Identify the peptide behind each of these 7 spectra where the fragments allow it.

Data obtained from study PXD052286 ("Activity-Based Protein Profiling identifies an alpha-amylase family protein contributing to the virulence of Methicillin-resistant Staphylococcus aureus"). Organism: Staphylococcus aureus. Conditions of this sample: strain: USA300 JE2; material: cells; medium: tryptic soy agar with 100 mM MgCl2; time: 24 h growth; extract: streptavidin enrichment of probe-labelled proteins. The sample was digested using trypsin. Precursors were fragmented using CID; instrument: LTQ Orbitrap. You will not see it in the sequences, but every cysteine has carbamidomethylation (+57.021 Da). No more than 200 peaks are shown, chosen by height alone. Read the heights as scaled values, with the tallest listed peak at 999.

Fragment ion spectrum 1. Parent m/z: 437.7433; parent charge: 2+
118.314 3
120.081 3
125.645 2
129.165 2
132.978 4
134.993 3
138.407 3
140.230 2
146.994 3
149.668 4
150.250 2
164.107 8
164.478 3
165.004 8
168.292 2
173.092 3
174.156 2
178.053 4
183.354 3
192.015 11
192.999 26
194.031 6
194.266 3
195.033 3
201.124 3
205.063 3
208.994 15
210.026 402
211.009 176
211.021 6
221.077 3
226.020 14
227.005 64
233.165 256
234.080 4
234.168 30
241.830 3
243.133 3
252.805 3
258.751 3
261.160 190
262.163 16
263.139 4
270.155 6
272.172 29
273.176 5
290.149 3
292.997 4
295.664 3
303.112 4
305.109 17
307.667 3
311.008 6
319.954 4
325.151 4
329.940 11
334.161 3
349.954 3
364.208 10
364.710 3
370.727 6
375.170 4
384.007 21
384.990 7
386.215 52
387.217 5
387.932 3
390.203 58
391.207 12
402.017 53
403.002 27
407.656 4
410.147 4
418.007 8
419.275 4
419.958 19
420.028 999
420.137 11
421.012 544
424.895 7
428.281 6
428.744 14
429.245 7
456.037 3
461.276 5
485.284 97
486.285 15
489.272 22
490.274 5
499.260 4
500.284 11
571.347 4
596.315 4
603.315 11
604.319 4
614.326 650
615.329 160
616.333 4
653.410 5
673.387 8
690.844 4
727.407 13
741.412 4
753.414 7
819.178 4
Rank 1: FIEVNPR
Est. probability: 0.99
Protein: Pyruvate carboxylase (pycA, A0A0H3JRU9)
Position in protein: 288-294
Neutral mass: 873.472 Da
Residues the ladder does not order: P6-R7
Fragment ions:
| m/z | ion |
|---|---|
| 272.172 | y2 +PR |
| 386.215 | y3 +N |
| 485.284 | y4 +V |
| 614.326 | y5 +E |
| 307.667 | y5²⁺ |
| 727.407 | y6 +I |
| 364.208 | y6²⁺ |
| 261.160 | b2 +FI |
| 390.203 | b3 +E |
| 489.272 | b4 +V |
| 603.315 | b5 +N |
| 596.315 | y5-H2O |
| 233.165 | a2 |
| 461.276 | a4 |
| 120.081 | immonium F |
| 234.168 | a2+i |
| 262.163 | b2+i |
| 273.176 | y2+i |
| 364.710 | y6²⁺+i |
| 387.217 | y3+i |
| 391.207 | b3+i |
| 486.285 | y4+i |
| 490.274 | b4+i |
| 604.319 | b5+i |
| 615.329 | y5+i |
| 616.333 | y5+2i |

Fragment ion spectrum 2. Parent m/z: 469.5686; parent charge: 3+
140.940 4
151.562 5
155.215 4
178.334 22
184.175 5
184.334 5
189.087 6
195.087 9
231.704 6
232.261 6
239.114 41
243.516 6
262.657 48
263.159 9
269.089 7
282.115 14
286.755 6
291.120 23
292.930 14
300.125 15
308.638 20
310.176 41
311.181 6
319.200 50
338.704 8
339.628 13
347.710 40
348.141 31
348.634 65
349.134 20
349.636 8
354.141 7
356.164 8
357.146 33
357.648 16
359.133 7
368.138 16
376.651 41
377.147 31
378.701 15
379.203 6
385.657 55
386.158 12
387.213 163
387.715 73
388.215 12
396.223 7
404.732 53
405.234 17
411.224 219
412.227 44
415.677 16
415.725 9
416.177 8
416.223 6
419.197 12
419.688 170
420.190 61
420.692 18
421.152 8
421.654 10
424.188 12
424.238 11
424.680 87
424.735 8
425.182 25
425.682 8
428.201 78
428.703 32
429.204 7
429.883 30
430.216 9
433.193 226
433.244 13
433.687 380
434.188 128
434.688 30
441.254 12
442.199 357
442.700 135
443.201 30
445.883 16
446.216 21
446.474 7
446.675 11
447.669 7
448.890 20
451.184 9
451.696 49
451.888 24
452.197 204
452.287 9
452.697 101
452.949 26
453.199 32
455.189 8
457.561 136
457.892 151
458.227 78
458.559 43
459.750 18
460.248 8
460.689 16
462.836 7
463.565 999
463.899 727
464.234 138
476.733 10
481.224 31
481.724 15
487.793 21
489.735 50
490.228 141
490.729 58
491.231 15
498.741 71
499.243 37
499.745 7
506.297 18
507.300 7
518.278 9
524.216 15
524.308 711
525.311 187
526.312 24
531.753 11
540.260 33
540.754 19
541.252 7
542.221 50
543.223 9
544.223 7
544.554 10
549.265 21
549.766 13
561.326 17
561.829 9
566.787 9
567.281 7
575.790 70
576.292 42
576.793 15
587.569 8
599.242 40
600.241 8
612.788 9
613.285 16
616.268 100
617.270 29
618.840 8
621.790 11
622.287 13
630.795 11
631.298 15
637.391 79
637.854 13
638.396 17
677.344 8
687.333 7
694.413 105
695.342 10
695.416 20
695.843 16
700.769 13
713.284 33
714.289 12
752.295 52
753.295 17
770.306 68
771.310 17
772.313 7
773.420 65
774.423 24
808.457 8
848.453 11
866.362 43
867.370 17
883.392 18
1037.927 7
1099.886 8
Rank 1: THDTSGNGLLTYK
Est. probability: 0.99
Protein: Pyruvate carboxylase (pycA, A0A0H3JRU9)
Position in protein: 742-754
Neutral mass: 1405.684 Da
Residues the ladder does not order: T1-H2
Fragment ions:
| m/z | ion |
|---|---|
| 310.176 | y2 +YK |
| 411.224 | y3 +T |
| 524.308 | y4 +L |
| 262.657 | y4²⁺ |
| 637.391 | y5 +L |
| 319.200 | y5²⁺ |
| 694.413 | y6 +G |
| 347.710 | y6²⁺ |
| 808.457 | y7 +N |
| 404.732 | y7²⁺ |
| 433.244 | y8²⁺ +G |
| 239.114 | b2 +TH |
| 354.141 | b3 +D |
| 455.189 | b4 +T |
| 542.221 | b5 +S |
| 599.242 | b6 +G |
| 300.125 | b6²⁺ |
| 713.284 | b7 +N |
| 357.146 | b7²⁺ |
| 770.306 | b8 +G |
| 385.657 | b8²⁺ |
| 883.392 | b9 +L |
| 442.199 | b9²⁺ |
| 498.741 | b10²⁺ +L |
| 549.265 | b11²⁺ +T |
| 630.795 | b12²⁺ +Y |
| 506.297 | y4-H2O |
| 338.704 | y6-H2O²⁺ |
| 848.453 | y8-NH3 |
| 424.238 | y8-H2O²⁺ |
| 518.278 | y10-H2O²⁺ |
| 575.790 | y11-H2O²⁺ |
| 291.120 | b6-H2O²⁺ |
| 348.141 | b7-H2O²⁺ |
| 348.634 | b7-NH3²⁺ |
| 752.295 | b8-H2O |
| 376.651 | b8-H2O²⁺ |
| 377.147 | b8-NH3²⁺ |
| 866.362 | b9-NH3 |
| 433.193 | b9-H2O²⁺ |
| 433.687 | b9-NH3²⁺ |
| 489.735 | b10-H2O²⁺ |
| 490.228 | b10-NH3²⁺ |
| 540.260 | b11-H2O²⁺ |
| 540.754 | b11-NH3²⁺ |
| 621.790 | b12-H2O²⁺ |
| 622.287 | b12-NH3²⁺ |
| 463.565 | p-H2O³⁺ |
| 189.087 | int. TS |
| 263.159 | y4²⁺+i |
| 311.181 | y2+i |
| 349.134 | b7-NH3²⁺+i |
| 349.636 | b7-NH3²⁺+2i |
| 357.648 | b7²⁺+i |
| 386.158 | b8²⁺+i |
| 405.234 | y7²⁺+i |
| 412.227 | y3+i |
| 424.735 | y8-H2O²⁺+i |
| 434.188 | b9-NH3²⁺+i |
| 434.688 | b9-NH3²⁺+2i |
| 442.700 | b9²⁺+i |
| 443.201 | b9²⁺+2i |
| 463.899 | p-H2O³⁺+i |
| 464.234 | p-H2O³⁺+2i |
| 490.729 | b10-NH3²⁺+i |
| 491.231 | b10-NH3²⁺+2i |
| 499.243 | b10²⁺+i |
| 499.745 | b10²⁺+2i |
| 507.300 | y4-H2O+i |
| 525.311 | y4+i |
| 526.312 | y4+2i |
| 541.252 | b11-NH3²⁺+i |
| 543.223 | b5+i |
| 549.766 | b11²⁺+i |
| 576.292 | y11-H2O²⁺+i |
| 576.793 | y11-H2O²⁺+2i |
| 600.241 | b6+i |
| 631.298 | b12²⁺+i |
| 638.396 | y5+i |
| 695.416 | y6+i |
| 714.289 | b7+i |
| 753.295 | b8-H2O+i |
| 771.310 | b8+i |
| 772.313 | b8+2i |
| 867.370 | b9-NH3+i |

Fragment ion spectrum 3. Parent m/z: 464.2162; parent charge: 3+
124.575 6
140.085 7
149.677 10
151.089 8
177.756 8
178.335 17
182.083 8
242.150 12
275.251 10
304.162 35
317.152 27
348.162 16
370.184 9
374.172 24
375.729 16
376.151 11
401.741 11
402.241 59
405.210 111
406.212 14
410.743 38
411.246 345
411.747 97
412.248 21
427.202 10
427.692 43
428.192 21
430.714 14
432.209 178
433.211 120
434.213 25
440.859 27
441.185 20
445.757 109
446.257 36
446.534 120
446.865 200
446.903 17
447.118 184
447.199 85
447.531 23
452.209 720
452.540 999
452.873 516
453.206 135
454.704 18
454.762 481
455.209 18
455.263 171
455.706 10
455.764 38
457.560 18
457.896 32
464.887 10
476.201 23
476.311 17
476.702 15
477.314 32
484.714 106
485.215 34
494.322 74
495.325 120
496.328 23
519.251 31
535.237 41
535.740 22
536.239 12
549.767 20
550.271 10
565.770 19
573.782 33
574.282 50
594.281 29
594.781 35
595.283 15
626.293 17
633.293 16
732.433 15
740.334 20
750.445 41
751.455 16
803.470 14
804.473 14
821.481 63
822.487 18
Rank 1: EYTHINNNTER
Est. probability: 0.90
Neutral mass: 1389.627 Da
Residues the ladder does not order: E1-Y2, T3-H4, E10-R11
Fragment ions:
| m/z | ion |
|---|---|
| 304.162 | y2 +ER |
| 405.210 | y3 +T |
| 519.251 | y4 +N |
| 633.293 | y5 +N |
| 317.152 | y5²⁺ |
| 374.172 | y6²⁺ +N |
| 430.714 | y7²⁺ +I |
| 549.767 | y9²⁺ +TH |
| 376.151 | b3-H2O |
| 626.293 | b5-H2O |
| 740.334 | b6-H2O |
| 427.692 | b7-H2O²⁺ |
| 484.714 | b8-H2O²⁺ |
| 535.237 | b9-H2O²⁺ |
| 406.212 | y3+i |
| 428.192 | b7-H2O²⁺+i |
| 485.215 | b8-H2O²⁺+i |
| 535.740 | b9-H2O²⁺+i |
| 536.239 | b9-H2O²⁺+2i |
| 550.271 | y9²⁺+i |

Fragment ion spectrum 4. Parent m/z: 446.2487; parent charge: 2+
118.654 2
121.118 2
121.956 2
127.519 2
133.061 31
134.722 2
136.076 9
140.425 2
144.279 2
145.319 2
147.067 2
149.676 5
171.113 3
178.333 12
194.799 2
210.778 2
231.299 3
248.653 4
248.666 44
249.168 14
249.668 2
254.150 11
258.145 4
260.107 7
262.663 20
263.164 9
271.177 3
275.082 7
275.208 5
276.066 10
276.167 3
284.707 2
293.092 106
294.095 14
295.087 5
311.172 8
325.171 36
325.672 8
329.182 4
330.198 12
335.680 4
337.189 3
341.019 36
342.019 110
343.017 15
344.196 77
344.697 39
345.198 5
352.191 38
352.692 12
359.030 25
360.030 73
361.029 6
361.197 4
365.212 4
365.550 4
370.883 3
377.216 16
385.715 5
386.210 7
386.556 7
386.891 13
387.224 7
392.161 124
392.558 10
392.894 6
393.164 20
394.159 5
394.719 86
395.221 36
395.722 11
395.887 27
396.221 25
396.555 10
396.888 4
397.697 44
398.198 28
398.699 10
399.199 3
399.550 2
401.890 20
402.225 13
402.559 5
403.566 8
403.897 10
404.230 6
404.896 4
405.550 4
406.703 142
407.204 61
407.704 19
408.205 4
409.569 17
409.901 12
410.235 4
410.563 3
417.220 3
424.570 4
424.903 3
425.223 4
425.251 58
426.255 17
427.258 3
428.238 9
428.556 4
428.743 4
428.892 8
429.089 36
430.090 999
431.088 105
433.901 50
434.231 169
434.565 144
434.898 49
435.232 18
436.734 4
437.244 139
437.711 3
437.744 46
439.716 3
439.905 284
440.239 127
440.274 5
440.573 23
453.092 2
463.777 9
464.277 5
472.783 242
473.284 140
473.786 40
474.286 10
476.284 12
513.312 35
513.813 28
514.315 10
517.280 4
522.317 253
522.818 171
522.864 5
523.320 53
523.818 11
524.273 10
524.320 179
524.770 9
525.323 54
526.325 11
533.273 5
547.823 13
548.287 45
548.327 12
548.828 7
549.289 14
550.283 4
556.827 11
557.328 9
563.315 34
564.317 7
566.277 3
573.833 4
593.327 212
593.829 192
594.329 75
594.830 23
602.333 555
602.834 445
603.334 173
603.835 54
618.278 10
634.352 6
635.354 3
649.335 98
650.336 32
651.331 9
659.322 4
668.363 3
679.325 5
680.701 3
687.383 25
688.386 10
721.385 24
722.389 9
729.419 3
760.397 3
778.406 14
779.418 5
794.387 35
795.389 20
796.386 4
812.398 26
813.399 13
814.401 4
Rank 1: IGSASVTTR
Est. probability: 0.80
Other contenders: another sequence or form [0.20]
Neutral mass: 890.483 Da
Fragment ions:
| m/z | ion |
|---|---|
| 276.167 | y2 +TR |
| 377.216 | y3 +T |
| 476.284 | y4 +V |
| 563.315 | y5 +S |
| 634.352 | y6 +A |
| 721.385 | y7 +S |
| 361.197 | y7²⁺ |
| 778.406 | y8 +G |
| 171.113 | b2 +IG |
| 258.145 | b3 +S |
| 329.182 | b4 +A |
| 352.191 | y7-H2O²⁺ |
| 760.397 | y8-H2O |
| 311.172 | b4-H2O |
| 437.244 | p-H2O²⁺ |
| 352.692 | y7-H2O²⁺+i |
| 437.744 | p-H2O²⁺+i |
| 564.317 | y5+i |
| 635.354 | y6+i |
| 722.389 | y7+i |

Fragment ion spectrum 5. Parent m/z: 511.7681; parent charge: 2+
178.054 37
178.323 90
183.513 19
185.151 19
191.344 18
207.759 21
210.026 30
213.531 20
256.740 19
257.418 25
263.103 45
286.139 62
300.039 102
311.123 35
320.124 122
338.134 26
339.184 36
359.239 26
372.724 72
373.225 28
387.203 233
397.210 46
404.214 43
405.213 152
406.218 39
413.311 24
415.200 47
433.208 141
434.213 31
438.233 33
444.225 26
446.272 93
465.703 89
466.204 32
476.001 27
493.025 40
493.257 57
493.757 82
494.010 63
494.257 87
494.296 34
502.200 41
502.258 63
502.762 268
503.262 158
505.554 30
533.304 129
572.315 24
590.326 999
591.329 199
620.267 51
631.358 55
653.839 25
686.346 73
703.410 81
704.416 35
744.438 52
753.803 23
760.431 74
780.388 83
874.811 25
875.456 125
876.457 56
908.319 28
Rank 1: FN(+0.98)GIGSSALR
Est. probability: 0.99
Neutral mass: 1021.522 Da
Residues the ladder does not order: A8-R10
Fragment ions:
| m/z | ion |
|---|---|
| 359.239 | y3 +ALR |
| 446.272 | y4 +S |
| 533.304 | y5 +S |
| 590.326 | y6 +G |
| 703.410 | y7 +I |
| 760.431 | y8 +G |
| 875.456 | y9 +N(+0.98) |
| 438.233 | y9²⁺ |
| 263.103 | b2 +FN(+0.98) |
| 320.124 | b3 +G |
| 433.208 | b4 +I |
| 572.315 | y6-H2O |
| 415.200 | b4-H2O |
| 405.213 | a4 |
| 502.762 | p-H2O²⁺ |
| 286.139 | int. N(+0.98)GI |
| 406.218 | a4+i |
| 434.213 | b4+i |
| 503.262 | p-H2O²⁺+i |
| 591.329 | y6+i |
| 704.416 | y7+i |
| 876.457 | y9+i |

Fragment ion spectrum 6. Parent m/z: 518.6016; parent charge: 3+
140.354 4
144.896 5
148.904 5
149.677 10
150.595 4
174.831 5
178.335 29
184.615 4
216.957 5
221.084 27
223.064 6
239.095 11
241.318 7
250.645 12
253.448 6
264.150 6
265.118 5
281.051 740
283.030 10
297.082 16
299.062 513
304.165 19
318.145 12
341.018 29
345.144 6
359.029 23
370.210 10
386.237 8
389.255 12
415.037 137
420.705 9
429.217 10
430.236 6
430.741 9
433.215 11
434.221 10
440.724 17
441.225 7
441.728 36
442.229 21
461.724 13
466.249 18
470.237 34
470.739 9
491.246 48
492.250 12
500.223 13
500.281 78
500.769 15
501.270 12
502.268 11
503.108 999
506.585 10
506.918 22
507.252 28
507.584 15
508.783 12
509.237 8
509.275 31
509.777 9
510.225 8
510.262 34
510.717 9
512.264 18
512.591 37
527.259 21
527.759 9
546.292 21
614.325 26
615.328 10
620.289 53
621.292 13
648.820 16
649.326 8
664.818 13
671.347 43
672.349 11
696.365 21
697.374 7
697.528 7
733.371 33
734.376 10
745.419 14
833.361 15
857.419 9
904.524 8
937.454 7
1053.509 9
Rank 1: KQPDLNWGNPEVR selected as M+1
Est. probability: 0.75
Other contenders: another sequence or form [0.25]
Neutral mass: 1552.783 Da (M+1 peak)
Fragment ions:
| m/z | ion |
|---|---|
| 500.281 | y4 |
| 250.645 | y4²⁺ |
| 614.325 | y5 +N |
| 671.347 | y6 +G |
| 857.419 | y7 +W |
| 429.217 | y7²⁺ |
| 648.820 | y11²⁺ |
| 696.365 | b6 |
| 441.728 | b7²⁺ +W |
| 470.237 | b8²⁺ +G |
| 1053.509 | b9 +N |
| 527.259 | b9²⁺ |
| 420.705 | y7-NH3²⁺ |
| 433.215 | b7-NH3²⁺ |
| 461.724 | b8-NH3²⁺ |
| 512.264 | p-H2O³⁺ |
| 512.591 | p-NH3³⁺ |
| 442.229 | b7²⁺+i |
| 470.739 | b8²⁺+i |
| 527.759 | b9²⁺+i |
| 615.328 | y5+i |
| 649.326 | y11²⁺+i |
| 672.349 | y6+i |
| 697.374 | b6+i |

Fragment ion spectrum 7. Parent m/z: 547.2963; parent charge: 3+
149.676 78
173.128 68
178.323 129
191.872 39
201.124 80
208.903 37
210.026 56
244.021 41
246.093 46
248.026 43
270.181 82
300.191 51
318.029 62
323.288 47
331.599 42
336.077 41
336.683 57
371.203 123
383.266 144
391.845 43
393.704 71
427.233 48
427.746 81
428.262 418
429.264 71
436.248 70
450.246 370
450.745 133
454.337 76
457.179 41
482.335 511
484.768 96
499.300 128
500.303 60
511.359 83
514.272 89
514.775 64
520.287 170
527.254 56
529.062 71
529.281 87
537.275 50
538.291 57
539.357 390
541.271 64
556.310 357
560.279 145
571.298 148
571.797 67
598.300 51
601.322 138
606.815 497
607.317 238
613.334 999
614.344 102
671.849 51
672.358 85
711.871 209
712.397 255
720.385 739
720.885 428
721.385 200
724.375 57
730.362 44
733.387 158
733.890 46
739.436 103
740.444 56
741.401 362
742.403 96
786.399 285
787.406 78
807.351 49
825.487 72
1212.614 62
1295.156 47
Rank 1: TVVSDVANIQNAPGVR
Est. probability: 0.99
Neutral mass: 1638.867 Da
Residues the ladder does not order: T1-V2, S4-V6, Q10-N11, P13-R16
Fragment ions:
| m/z | ion |
|---|---|
| 428.262 | y4 |
| 499.300 | y5 +A |
| 741.401 | y7 +QN |
| 371.203 | y7²⁺ |
| 427.746 | y8²⁺ +I |
| 484.768 | y9²⁺ +N |
| 520.287 | y10²⁺ +A |
| 720.385 | y14²⁺ |
| 201.124 | b2 +TV |
| 300.191 | b3 +V |
| 601.322 | b6 +SDV |
| 672.358 | b7 +A |
| 786.399 | b8 +N |
| 1212.614 | b12 |
| 724.375 | y7-NH3 |
| 711.871 | y14-NH3²⁺ |
| 173.128 | a2 |
| 427.233 | int. ANIQ |
| 429.264 | y4+i |
| 500.303 | y5+i |
| 720.885 | y14²⁺+i |
| 721.385 | y14²⁺+2i |
| 742.403 | y7+i |
| 787.406 | b8+i |